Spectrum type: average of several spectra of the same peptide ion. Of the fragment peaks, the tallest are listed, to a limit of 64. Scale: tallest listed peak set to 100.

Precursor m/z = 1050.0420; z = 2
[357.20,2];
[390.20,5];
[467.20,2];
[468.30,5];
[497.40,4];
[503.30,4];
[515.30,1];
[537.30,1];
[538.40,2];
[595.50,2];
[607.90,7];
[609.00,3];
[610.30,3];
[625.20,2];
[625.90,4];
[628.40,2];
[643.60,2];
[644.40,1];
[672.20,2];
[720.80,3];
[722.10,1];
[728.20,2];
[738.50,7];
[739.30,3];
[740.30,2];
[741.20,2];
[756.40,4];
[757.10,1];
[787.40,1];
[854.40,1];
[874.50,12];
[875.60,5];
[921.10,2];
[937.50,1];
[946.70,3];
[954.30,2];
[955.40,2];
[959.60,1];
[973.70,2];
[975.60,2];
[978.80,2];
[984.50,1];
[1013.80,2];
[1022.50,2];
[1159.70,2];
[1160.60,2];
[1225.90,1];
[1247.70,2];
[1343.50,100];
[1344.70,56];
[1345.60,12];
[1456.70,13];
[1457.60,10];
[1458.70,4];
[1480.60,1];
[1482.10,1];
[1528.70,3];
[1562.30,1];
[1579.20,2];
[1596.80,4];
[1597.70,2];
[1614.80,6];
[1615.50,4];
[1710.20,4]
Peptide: QDLQSALPSDAVSNAVIGWK
ID confidence: 0.99
Bond coverage: 10 of 19
Order not shown by the fragments: Q1-L3, S5-A6, P8-S9, D10-A11, N14-V16, G18-K20
Peak labels: y3 = 390.20; y4 = 503.30; y7 = 787.40; y8 = 874.50; y9 = 973.70; y11 = 1159.70; y13 = 1343.50; y14 = 1456.70; y16 = 1614.80; b3 = 357.20; b7 = 756.40; b4-18 = 467.20; b4-17 = 468.30; b6-18 = 625.20; b7-18 = 738.50; y8 13C = 875.60; y13 13C = 1344.70; y14 13C = 1457.60

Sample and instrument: The sample originates from Schizosaccharomyces pombe. Fragmentation was carried out by CID. Fragment m/z values are accurate only to about 0.5.